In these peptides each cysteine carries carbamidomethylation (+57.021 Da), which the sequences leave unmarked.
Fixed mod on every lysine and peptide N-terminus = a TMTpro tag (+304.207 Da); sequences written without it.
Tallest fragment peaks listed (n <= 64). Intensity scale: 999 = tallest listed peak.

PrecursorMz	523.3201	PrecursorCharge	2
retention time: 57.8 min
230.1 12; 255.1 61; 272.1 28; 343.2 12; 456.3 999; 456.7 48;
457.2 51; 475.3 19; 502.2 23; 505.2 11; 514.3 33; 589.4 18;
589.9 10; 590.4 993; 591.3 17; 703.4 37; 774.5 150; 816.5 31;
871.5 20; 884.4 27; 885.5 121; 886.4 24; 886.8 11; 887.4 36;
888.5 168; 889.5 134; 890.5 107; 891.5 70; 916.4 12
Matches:
#1 GIDLAPR (0.50)
#2 GLDLAPR (0.50)
Labelled peaks (first sequence): {"y(2)-NH3+": 255.1, "y(2)+": 272.1, "y(3)+": 343.2, "y(4)+": 456.3, "b(2)+": 475.3, "precursor-H2O++": 514.3, "b(3)+": 590.4, "b(3)+ M+1": 591.3, "b(4)+": 703.4, "b(5)+": 774.5, "b(6)+": 871.5}

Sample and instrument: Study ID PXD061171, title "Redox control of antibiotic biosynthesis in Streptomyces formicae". The biological source of the sample is Streptomyces formicae. Sample details: material: whole-cell biomass; medium: SFM agar; time: 5 days growth. The protease here was trypsin. Data were collected with CID fragmentation on Orbitrap Eclipse. MS2 resolution: low (0.5 m/z tolerance).